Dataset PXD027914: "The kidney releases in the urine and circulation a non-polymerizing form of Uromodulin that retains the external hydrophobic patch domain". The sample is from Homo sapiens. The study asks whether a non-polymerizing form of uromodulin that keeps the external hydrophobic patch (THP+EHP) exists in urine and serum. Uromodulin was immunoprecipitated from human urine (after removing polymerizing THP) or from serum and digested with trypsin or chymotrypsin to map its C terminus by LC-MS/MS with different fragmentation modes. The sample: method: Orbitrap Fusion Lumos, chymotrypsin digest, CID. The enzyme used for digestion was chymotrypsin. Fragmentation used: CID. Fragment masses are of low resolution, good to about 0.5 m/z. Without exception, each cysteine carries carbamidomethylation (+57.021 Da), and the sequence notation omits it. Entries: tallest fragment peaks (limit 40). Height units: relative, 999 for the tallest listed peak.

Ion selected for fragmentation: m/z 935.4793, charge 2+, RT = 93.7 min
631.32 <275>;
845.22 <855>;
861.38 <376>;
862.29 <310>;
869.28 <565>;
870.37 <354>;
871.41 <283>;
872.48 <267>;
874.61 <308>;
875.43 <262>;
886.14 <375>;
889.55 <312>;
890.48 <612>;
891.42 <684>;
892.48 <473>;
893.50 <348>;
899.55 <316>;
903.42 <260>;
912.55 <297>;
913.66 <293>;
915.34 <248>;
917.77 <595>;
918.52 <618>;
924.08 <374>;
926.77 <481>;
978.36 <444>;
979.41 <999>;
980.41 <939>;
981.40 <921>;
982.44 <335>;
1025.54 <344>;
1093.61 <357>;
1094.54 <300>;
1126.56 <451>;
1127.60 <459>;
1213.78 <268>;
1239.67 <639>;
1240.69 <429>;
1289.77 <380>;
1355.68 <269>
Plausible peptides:
* KNCIDITGVRLPTGYY (good)
Mods: only the fixed ones
Elemental formula: C83H132N22O25S
Monoisotopic mass: 1868.9455 Da
Share of listed intensity explained: 20%
Cleavages seen: 4 of 15
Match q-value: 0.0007
From protein: Vesicular integral-membrane protein VIP36 (LMAN2, Q12907)
Species: Homo sapiens
Residues the ladder does not order: K1-D5, G8-V9, R10-Y16
Assigned peaks: 631.32 [b5]; 869.28 [y7]; 870.37 [y7 iso1]; 926.77 [p-H2O^2]; 1025.54 [y9]; 1126.56 [y10]; 1239.67 [y11]; 1240.69 [y11 iso1]